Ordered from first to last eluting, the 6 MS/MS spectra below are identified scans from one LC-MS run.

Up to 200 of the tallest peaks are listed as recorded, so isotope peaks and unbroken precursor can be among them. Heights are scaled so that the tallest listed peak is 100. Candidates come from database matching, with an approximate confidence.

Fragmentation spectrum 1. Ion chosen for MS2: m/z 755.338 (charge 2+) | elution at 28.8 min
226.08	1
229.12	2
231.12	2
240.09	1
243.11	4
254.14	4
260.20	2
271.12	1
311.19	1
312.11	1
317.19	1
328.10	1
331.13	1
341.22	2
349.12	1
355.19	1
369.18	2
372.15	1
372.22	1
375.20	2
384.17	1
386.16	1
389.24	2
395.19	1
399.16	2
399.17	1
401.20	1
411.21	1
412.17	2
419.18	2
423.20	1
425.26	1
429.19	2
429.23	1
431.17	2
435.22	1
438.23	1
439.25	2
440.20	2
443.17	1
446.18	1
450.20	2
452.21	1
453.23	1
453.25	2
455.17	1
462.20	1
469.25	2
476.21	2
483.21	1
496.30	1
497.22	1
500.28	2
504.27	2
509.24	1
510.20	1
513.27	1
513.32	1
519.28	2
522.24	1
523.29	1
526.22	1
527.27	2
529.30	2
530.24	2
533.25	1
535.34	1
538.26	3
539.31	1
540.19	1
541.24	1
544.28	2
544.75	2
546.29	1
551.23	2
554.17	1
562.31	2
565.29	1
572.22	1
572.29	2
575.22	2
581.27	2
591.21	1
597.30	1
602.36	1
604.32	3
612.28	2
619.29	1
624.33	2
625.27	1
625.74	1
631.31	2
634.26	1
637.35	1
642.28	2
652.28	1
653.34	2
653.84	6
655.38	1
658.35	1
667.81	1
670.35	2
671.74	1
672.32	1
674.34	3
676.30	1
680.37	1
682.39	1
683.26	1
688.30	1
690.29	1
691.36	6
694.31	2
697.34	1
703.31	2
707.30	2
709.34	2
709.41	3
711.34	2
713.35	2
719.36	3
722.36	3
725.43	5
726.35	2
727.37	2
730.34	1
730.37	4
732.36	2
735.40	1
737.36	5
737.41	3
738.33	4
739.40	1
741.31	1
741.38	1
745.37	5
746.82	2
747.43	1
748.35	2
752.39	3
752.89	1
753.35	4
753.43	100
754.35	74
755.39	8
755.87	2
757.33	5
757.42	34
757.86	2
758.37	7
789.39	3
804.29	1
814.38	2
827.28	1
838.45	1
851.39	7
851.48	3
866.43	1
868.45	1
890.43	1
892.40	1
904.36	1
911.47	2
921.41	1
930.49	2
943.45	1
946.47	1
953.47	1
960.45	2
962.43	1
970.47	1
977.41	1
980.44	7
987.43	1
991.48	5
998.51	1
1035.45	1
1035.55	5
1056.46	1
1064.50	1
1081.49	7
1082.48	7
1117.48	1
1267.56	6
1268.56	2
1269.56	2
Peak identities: b2-NH3 at 226.08; b2 at 243.11; y2 at 260.20; y3 at 389.24; a3 at 401.20; b3-NH3 at 412.17; b3 at 429.19; b4 at 530.24; y9++ at 541.24; y5 at 604.32; y10-H2O++ at 625.27; y6-NH3 at 674.34; y6 at 691.36; prec-NH3++ at 746.82; y7 at 851.39; y8-H2O at 962.43; y8 at 980.44; y9 at 1081.49; y9 iso1 at 1082.48; y10 at 1267.56; y10 iso1 at 1268.56; y10 iso2 at 1269.56
Candidate sequences:
  NQWTEC[+57.0215]SSQELK	0.90
Bonds covered: 8 of 11
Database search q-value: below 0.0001

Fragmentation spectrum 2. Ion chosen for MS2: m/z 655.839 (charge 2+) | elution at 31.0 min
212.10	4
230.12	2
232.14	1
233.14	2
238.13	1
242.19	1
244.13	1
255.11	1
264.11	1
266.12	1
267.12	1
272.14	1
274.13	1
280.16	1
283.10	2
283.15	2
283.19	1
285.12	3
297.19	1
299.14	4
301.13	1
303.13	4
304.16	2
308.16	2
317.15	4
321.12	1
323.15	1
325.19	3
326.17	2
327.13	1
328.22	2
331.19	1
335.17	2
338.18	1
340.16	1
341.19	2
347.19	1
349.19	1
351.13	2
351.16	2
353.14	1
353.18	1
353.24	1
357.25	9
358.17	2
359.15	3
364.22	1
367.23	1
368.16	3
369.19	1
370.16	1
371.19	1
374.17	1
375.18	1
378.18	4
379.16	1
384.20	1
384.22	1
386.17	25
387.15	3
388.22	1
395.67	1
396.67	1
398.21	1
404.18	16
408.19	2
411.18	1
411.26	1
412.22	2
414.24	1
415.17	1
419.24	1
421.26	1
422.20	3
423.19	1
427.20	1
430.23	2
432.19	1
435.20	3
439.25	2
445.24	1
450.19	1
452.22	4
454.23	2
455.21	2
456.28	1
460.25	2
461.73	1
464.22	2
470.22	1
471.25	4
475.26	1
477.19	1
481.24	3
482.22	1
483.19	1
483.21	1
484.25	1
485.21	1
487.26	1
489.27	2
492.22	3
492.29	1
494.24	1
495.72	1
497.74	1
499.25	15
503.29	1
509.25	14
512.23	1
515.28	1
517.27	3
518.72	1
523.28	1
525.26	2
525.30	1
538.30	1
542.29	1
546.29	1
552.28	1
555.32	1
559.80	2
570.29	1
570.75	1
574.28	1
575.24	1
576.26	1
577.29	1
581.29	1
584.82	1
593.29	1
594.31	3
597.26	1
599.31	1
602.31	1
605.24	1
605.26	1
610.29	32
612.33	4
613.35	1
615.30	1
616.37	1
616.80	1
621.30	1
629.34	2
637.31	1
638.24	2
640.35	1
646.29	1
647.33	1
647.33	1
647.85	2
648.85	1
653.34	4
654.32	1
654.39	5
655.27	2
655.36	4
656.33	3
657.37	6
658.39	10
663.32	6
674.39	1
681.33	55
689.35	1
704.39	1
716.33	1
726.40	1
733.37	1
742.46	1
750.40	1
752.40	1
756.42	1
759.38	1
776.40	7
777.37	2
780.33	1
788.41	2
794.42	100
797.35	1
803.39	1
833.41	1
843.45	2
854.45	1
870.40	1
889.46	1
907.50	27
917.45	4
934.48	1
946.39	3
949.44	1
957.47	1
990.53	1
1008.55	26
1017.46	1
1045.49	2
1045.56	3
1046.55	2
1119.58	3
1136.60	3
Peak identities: int. QT-H2O at 212.10; int. QT at 230.12; y2 at 232.14; b3-H2O at 285.12; int. SQT-H2O at 299.14; b3 at 303.13; int. SQT at 317.15; int. TIL at 328.22; y3-NH3 at 378.18; int. TGGY at 379.16; b4-H2O at 386.17; b4-NH3 at 387.15; b4 at 404.18; int. SQTI at 430.23; y4-NH3 at 435.20; y4 at 452.22; int. QTIL at 456.28; a5 at 489.27; y5-NH3 at 492.22; b5-H2O at 499.25; y5 at 509.25; b5 at 517.27; y11-H2O++ at 559.80; y6 at 610.29; y12++ at 612.33; prec-NH3++ at 647.33; y7-H2O at 663.32; y7 at 681.33; y8-H2O at 776.40; y8 at 794.42; y9 at 907.50; y10-H2O at 990.53; y10 at 1008.55; y11-NH3 at 1119.58; y11 at 1136.60
Candidate sequences:
  SSQTILATGGYGR	0.99
Bonds covered: 10 of 12
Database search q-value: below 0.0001

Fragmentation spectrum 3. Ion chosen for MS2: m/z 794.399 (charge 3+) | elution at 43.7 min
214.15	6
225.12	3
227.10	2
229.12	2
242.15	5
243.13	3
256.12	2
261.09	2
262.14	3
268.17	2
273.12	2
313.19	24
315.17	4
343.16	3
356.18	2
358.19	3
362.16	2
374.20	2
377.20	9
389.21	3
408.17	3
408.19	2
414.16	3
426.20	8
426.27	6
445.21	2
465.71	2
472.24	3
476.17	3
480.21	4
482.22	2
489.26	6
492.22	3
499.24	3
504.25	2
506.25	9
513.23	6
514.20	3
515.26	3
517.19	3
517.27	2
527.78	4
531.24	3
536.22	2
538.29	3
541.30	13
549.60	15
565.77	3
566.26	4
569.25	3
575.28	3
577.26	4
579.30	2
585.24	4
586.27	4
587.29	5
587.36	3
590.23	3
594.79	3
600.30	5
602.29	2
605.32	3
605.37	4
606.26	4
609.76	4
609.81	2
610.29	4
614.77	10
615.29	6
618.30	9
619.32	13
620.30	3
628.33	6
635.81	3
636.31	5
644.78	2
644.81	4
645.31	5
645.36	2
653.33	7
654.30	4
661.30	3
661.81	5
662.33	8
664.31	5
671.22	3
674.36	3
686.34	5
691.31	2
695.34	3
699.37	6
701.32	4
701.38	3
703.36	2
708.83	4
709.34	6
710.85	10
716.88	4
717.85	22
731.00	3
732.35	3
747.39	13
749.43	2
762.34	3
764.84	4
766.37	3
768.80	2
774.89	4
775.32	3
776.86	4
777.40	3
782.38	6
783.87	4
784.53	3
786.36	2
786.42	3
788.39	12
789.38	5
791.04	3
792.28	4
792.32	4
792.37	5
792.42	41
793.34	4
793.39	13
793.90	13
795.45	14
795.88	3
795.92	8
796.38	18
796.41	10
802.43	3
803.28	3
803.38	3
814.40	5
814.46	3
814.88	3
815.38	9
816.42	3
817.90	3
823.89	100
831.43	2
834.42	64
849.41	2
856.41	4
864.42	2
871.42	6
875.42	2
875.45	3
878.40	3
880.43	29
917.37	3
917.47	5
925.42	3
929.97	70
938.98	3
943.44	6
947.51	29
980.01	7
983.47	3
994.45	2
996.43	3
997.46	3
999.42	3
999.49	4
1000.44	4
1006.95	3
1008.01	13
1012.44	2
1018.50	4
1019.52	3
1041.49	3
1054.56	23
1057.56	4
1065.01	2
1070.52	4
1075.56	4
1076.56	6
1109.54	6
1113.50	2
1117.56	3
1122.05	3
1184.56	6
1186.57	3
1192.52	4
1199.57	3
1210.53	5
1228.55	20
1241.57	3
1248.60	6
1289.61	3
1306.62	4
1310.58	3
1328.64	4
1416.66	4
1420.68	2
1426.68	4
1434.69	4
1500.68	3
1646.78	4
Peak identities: a2 at 214.15; b2-NH3 at 225.12; b2 at 242.15; int. AQL at 313.19; y6++ at 374.20; y3 at 377.20; int. QIET at 472.24; y4 at 506.25; b9++ at 517.27; y9++ at 538.29; b5-H2O at 587.36; b5 at 605.37; b11++ at 618.30; y5 at 619.32; b13-H2O++ at 708.83; b13-NH3++ at 709.34; b13++ at 717.85; y13++ at 732.35; y6 at 747.39; prec-H2O+++ at 788.39; b7-NH3 at 814.46; y7-H2O at 816.42; b15++ at 817.90; y7 at 834.42; b17-NH3++ at 929.97; y8 at 947.51; y9-H2O at 1057.56; y19++ at 1070.52; y9 at 1075.56; b12-NH3 at 1289.61; b12 at 1306.62; b13-H2O at 1416.66; b13 at 1434.69
Candidate sequences:
  QLLLHPESDDSAQLSQIETEK	0.99
Bonds covered: 12 of 20
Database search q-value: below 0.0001

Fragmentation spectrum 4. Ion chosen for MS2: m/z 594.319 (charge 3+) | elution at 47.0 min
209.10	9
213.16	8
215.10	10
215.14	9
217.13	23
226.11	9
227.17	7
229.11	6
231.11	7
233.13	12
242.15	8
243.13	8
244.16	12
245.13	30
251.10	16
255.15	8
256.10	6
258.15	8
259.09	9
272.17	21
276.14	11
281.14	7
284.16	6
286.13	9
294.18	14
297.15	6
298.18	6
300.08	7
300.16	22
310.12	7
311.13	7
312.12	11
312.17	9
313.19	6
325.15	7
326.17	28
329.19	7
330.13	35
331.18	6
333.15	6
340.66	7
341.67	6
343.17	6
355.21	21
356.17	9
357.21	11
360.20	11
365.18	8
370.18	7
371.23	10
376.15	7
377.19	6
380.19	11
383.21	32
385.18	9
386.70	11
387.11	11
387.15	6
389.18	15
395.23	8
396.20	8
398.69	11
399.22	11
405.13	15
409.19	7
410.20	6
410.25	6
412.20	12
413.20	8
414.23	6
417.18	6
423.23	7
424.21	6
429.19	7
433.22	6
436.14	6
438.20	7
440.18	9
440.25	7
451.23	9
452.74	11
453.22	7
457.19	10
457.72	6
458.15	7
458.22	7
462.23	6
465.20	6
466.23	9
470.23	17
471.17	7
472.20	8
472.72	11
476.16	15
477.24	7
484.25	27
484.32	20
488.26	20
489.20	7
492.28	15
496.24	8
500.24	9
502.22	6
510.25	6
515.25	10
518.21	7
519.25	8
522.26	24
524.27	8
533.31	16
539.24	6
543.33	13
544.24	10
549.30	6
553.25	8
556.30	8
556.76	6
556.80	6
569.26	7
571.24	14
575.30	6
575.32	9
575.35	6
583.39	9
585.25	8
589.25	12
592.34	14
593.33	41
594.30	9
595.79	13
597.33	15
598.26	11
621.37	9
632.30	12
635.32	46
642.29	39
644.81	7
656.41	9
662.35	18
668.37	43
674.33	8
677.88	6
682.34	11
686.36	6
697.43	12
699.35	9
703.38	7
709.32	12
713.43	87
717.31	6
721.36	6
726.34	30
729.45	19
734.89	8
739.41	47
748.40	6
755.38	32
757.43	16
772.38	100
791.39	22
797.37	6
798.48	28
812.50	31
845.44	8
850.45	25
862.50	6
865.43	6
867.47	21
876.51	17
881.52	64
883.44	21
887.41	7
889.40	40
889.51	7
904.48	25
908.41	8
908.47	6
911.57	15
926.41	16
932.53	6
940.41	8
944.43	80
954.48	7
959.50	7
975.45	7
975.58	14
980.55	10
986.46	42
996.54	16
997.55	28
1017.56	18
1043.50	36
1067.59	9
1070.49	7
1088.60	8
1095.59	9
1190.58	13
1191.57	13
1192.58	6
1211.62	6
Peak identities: b2 at 213.16; y3 at 355.21; y4 at 484.25; y5 at 597.33; y6 at 668.37; y7 at 739.41; y8-NH3 at 850.45; y8 at 867.47; y9 at 980.55; y10 at 1095.59
Candidate sequences:
  VLLASDSDLQAAIEHAK	0.90
Bonds covered: 9 of 16
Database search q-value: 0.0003

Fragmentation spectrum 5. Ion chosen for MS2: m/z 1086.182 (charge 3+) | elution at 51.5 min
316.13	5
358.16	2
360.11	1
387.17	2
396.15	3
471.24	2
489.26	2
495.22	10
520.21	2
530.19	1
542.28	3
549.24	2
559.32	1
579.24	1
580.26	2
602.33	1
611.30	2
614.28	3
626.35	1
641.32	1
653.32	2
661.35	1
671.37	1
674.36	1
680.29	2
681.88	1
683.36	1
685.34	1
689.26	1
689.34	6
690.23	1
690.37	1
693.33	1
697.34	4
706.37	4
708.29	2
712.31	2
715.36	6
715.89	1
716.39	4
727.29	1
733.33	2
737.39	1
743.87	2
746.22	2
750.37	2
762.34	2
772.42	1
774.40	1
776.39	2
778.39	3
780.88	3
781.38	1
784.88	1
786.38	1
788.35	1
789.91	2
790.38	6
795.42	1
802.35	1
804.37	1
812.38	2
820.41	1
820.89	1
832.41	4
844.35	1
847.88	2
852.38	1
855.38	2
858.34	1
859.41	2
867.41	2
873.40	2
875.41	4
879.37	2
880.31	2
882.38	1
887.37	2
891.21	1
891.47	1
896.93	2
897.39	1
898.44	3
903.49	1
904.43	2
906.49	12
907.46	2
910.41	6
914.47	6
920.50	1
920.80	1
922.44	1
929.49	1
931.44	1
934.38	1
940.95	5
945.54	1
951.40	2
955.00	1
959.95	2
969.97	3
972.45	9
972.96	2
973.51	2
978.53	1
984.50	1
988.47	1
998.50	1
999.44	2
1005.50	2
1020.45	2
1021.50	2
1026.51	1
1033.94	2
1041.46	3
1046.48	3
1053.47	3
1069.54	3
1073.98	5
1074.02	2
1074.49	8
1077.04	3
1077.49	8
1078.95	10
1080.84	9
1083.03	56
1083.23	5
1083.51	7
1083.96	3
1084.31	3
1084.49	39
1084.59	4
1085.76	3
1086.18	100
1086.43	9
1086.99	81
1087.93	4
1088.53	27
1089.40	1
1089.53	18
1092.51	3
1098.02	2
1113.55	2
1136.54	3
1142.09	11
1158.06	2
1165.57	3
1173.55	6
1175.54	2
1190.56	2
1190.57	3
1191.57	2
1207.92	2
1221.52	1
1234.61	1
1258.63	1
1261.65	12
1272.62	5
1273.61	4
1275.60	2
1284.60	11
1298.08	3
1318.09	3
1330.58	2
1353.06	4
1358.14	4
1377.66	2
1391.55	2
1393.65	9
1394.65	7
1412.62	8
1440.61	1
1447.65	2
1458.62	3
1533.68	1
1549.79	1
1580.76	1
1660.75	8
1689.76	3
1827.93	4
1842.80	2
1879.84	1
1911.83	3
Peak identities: b3 at 358.16; b4 at 471.24; b5 at 542.28; y14++ at 689.34; b7 at 776.39; b8-H2O at 859.41; b15-NH3++ at 867.41; b16-H2O++ at 931.44; y18++ at 969.97; b18++ at 1046.48; prec+++ at 1086.18; y20++ at 1098.02; y12 at 1165.57; b11-NH3 at 1173.55; y22++ at 1190.56; b11 at 1190.57; b11 iso1 at 1191.57; y24-H2O++ at 1275.60; y24++ at 1284.60; b25++ at 1318.09; y25++ at 1358.14; y14 at 1377.66; y26++ at 1393.65
Candidate sequences:
  IEDIAFSTANQQFEREPDGDGGSAVQLYAK	0.90
Bonds covered: 12 of 29
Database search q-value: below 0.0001

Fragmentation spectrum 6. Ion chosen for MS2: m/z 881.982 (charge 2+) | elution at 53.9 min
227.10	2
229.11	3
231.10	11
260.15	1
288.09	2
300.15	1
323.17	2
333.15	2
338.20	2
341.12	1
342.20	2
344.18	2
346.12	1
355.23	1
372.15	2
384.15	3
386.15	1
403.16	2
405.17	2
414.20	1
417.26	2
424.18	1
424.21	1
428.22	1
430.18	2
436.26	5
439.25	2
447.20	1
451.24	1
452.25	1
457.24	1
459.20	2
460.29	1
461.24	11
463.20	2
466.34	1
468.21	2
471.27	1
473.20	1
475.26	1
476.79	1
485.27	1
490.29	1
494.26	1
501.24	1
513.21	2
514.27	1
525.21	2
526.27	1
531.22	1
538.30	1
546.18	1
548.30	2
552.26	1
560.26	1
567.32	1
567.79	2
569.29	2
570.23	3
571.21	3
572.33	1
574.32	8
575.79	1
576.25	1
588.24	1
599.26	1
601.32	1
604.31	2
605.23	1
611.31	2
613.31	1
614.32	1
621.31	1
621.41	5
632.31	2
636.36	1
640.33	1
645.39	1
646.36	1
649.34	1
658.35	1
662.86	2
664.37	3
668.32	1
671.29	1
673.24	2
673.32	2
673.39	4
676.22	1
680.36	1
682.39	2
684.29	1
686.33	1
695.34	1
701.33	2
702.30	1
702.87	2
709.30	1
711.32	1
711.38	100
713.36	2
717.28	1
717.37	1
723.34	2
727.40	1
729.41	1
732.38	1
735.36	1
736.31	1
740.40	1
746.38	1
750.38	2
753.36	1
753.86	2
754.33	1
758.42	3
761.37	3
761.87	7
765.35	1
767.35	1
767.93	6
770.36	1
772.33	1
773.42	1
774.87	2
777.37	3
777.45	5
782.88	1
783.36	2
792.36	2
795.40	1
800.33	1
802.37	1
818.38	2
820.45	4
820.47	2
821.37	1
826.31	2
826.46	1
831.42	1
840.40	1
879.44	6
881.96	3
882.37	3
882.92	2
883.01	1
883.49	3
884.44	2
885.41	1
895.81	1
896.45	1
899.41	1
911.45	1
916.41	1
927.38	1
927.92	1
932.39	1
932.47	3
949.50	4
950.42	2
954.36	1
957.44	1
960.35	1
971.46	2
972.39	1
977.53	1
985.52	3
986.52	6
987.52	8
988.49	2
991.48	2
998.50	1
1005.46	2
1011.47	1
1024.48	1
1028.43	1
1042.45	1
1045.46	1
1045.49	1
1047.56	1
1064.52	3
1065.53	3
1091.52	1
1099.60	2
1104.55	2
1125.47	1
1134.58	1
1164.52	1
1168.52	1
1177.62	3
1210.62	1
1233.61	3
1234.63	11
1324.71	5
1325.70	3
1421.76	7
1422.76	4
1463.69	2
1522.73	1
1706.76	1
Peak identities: b2 at 229.11; int. PPQ at 323.17; b3 at 342.20; int. IPPQ at 436.26; b4 at 439.25; y6 at 645.39; b6-H2O at 646.36; y12++ at 662.86; b6 at 664.37; y13-NH3++ at 702.87; y13++ at 711.38; y14++ at 767.93; b7 at 777.45; b9-H2O at 985.52; y9 at 986.52; y10 at 1099.60; y11-NH3 at 1210.62; y12 at 1324.71; y13 at 1421.76; y13 iso1 at 1422.76
Candidate sequences:
  EVIPPQIPEDLNSAIK	0.90
Bonds covered: 6 of 15
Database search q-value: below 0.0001

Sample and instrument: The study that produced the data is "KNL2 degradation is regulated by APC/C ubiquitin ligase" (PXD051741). The sample analysed here came from Arabidopsis thaliana. Recorded for this sample: extract: IgG bead affinity purification, in-gel tryptic digest. Cleavage enzyme: trypsin. The instrument was maXis.